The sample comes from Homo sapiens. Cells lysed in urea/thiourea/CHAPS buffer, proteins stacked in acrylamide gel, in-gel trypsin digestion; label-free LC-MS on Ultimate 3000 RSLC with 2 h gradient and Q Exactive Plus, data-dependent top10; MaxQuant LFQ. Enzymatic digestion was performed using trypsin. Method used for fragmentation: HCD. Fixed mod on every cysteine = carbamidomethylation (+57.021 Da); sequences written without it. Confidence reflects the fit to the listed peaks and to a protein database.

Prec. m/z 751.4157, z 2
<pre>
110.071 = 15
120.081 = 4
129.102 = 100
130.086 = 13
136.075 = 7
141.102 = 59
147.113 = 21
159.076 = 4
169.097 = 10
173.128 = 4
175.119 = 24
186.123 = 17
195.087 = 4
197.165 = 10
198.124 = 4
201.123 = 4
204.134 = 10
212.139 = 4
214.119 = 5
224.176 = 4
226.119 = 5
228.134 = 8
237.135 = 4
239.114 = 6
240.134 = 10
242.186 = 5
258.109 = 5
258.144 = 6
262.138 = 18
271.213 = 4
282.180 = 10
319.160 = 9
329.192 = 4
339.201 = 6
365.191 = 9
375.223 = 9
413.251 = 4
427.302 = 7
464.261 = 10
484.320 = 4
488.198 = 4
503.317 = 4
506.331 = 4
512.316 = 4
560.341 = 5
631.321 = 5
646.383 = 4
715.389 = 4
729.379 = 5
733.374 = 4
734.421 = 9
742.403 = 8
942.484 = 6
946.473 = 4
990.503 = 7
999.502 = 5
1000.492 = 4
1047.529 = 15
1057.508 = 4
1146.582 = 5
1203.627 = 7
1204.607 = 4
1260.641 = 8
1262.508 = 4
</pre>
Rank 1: KLNDSIAEELNKK
Match probability: 90%
Calculated mass: 1500.8148 Da | Error: +1.4 ppm | Cleavages seen: 4 of 12 | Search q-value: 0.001 | Protein: DNA-directed RNA polymerase III subunit RPC8 (POLR3H, Q9Y535) | Location: 21-33 | Taxon: Homo sapiens | Observed mass: 1500.817 Da
Interpreted peaks: 147.113 (y1 +K); 1260.641 (y11); 242.186 (b2 +KL); 742.403 (b7); 1000.492 (b9 +EE); 129.102 (y1-H2O); 130.086 (y1-NH3); 484.320 (y4-H2O); 464.261 (y8-NH3²⁺); 224.176 (b2-H2O); 339.201 (b3-NH3)